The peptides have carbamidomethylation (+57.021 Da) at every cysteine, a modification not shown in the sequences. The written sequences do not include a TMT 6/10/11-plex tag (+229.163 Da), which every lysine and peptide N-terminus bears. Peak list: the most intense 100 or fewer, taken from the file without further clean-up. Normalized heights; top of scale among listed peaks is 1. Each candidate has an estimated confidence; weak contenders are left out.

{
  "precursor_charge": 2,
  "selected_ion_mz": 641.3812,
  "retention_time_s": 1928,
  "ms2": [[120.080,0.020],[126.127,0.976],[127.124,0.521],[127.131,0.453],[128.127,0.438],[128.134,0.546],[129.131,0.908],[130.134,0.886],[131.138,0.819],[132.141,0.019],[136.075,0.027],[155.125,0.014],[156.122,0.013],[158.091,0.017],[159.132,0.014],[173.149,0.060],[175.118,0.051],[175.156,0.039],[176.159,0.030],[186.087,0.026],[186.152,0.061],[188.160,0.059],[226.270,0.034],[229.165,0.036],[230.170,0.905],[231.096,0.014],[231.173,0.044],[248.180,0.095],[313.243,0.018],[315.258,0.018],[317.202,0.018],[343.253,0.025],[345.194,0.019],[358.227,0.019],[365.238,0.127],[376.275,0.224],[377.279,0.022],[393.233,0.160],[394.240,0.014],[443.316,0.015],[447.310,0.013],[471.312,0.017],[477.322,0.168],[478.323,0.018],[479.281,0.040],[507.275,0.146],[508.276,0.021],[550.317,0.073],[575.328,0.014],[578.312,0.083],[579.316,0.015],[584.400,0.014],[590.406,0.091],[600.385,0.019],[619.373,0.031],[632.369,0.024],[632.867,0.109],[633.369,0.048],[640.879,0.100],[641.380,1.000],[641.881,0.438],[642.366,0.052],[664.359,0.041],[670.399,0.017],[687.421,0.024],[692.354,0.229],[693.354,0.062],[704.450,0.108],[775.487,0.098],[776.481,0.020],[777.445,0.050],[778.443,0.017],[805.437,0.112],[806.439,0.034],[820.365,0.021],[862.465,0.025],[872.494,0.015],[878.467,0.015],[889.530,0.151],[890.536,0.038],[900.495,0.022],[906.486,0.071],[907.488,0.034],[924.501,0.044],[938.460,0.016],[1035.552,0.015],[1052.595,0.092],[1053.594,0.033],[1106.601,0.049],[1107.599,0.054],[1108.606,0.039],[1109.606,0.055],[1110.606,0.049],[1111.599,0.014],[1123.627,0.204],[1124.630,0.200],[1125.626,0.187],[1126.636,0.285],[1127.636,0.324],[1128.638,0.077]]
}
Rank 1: YNANLTK - 0.99
Modifications: only the fixed ones
Formula: C52[13C]8H98N12[15N]2O16
Matched intensity: 79%
Backbone bonds with an ion: 6 of 6
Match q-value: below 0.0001
Protein: Inhibitor of nuclear factor kappa-B kinase subunit alpha (CHUK, O15111)
Residues: 458-464
Species: Homo sapiens
Precursor neutral mass: 1280.748 Da
Order not shown by the fragments: none
Interpreted peaks: reporter ion (126.127), reporter ion (127.124), reporter ion (127.131), reporter ion (128.127), reporter ion (128.134), reporter ion (129.131), reporter ion (130.134), reporter ion (131.138), reporter ion iso1 (132.141), Imm-Y (136.075), cleaved tag (230.170), cleaved tag iso1 (231.173), a1 (365.238), y1 (376.275), y1 iso1 (377.279), b1 (393.233), b1 iso1 (394.240), y2 (477.322), y2 iso1 (478.323), a2 (479.281), b2 (507.275), b2 iso1 (508.276), a3 (550.317), b3 (578.312), b3 iso1 (579.316), y3 (590.406), precursor-NH3(2+) (632.867), precursor-NH3(2+) iso1 (633.369), precursor(2+) (641.380), precursor(2+) iso1 (641.881), a4 (664.359), y4-NH3 (687.421), b4 (692.354), b4 iso1 (693.354), y4 (704.450), y5 (775.487), a5 (777.445), a5 iso1 (778.443), b5 (805.437), b5 iso1 (806.439), y6-NH3 (872.494), y6 (889.530), y6 iso1 (890.536), b6 (906.486), b6 iso1 (907.488)

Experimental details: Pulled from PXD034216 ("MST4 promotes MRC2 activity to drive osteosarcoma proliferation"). Origin (species): Homo sapiens. Recorded for this sample: strain: SaOS-2; material: osteosarcoma cells; tmt mix: MST4 overexpression and empty vector control, three replicates each. Protease for the digest: trypsin. Fragmentation was carried out by HCD, with Orbitrap Fusion as the instrument.